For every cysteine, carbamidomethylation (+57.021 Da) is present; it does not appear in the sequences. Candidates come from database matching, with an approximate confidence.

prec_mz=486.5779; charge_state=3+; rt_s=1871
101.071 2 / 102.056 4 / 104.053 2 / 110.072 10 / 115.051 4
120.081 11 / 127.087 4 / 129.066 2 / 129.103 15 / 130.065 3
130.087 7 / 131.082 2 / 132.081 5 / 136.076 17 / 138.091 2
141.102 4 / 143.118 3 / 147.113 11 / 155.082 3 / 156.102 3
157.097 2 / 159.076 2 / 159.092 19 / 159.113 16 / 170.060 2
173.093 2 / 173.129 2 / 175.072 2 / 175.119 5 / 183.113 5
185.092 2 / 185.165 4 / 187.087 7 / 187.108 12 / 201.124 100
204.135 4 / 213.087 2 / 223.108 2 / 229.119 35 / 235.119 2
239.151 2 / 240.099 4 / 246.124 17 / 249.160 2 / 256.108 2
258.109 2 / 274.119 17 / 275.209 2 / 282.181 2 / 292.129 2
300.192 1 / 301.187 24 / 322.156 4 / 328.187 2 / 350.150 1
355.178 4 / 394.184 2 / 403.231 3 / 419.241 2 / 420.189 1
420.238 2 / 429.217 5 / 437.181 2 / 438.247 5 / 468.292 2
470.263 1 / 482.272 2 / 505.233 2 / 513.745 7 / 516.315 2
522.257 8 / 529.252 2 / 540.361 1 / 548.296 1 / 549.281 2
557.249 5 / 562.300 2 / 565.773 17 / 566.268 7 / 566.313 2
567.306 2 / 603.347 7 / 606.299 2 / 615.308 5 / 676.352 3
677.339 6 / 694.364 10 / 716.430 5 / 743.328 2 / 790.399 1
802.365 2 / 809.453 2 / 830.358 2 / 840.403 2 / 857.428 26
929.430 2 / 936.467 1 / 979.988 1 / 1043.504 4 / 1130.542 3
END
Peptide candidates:
  N(deam)LVSWYQQHPGK | 0.99
PTMs: deamidation on N1
Chemical formula: C67H96N18O19
Monoisotopic mass: 1456.7099 Da
Mass error: +1.3 ppm
Intensity explained: 71%
Backbone bonds with an ion: 9 of 11
Protein: Immunoglobulin lambda variable 2-23 (IGLV2-23, P01705)
Residues: 52-63
Protein's organism: Homo sapiens
Observed mass: 1456.712 Da
Order not shown by the fragments: N1-L2
Peak identities:
101.071: imm(Q)
110.072: imm(H)
127.087: internal-PG-CO
129.103: y1-H2O
130.087: y1-NH3
136.076: imm(Y)
147.113: y1
155.082: internal-PG
159.092: imm(W)
187.108: y2-NH3
201.124: a2
204.135: y2
229.119: b2
235.119: internal-HP
246.124: internal-SW-CO
256.108: internal-SW-H2O
274.119: internal-SW
292.129: internal-YQ
300.192: a3
301.187: y3
322.156: internal-WY-CO
328.187: b3
350.150: internal-WY
394.184: internal-QQH
420.189: internal-YQQ
420.238: y4-H2O
429.217: y7++
437.181: internal-SWY
438.247: y4
513.745: y8-NH3++
522.257: y8++
549.281: y5-NH3
557.249: internal-YQQH
565.773: y9++
606.299: y10-H2O++
615.308: y10++
677.339: y6-NH3
694.364: y6
840.403: y7-NH3
857.428: y7
1043.504: y8
1130.542: y9

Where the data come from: The sample was prepared from Homo sapiens. The sample: material: blood plasma; clinical group: obesity; extract: undepleted plasma digest. Fragmentation | HCD.